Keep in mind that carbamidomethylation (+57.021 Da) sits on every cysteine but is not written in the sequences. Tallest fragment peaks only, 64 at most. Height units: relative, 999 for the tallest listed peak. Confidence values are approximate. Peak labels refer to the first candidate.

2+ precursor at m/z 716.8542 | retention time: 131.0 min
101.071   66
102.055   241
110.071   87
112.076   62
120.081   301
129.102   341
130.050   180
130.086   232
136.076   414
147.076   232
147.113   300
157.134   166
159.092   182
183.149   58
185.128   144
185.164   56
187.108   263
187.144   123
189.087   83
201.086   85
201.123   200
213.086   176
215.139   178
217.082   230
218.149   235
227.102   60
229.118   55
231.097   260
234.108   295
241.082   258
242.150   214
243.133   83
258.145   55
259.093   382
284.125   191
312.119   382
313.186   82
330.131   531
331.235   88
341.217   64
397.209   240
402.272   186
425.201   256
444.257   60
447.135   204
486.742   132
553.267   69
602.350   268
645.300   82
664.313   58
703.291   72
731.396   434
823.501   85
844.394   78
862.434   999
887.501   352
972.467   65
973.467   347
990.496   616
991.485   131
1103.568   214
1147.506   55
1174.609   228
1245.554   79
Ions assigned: {"y1": 147.113, "y2": 218.149, "y3": 331.235, "y4": 402.272, "y6": 602.350, "y7": 731.396, "y8": 862.434, "y9": 990.496, "y10": 1103.568, "y11": 1174.609, "b2": 259.093, "b3": 330.131, "y1-H2O": 129.102, "y1-NH3": 130.086, "y2-NH3": 201.123, "y9-NH3": 973.467, "y9-H2O++": 486.742, "b2-H2O": 241.082, "b3-H2O": 312.119, "b4-H2O": 425.201, "b5-H2O": 553.267, "a1": 102.055, "a2": 231.097, "int(AL-CO)": 157.134, "int(AL)": 185.128, "int(EA)": 201.086, "int(LQ)": 242.150, "int(ALQ)": 313.186, "imm. Q": 101.071}
Best match: EEALQMEAEALAK
Assignment confidence: high, 99%
Calculated monoisotopic mass: 1431.6915 Da; Share of listed intensity explained: 61%; Bond coverage: 10 of 12; Protein's organism: Homo sapiens; Precursor neutral mass: 1431.694 Da; Order not fixed by the main ion series: A8-E9

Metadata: This one is from Homo sapiens. Proteins were digested with trypsin. Which fragmentation method? HCD.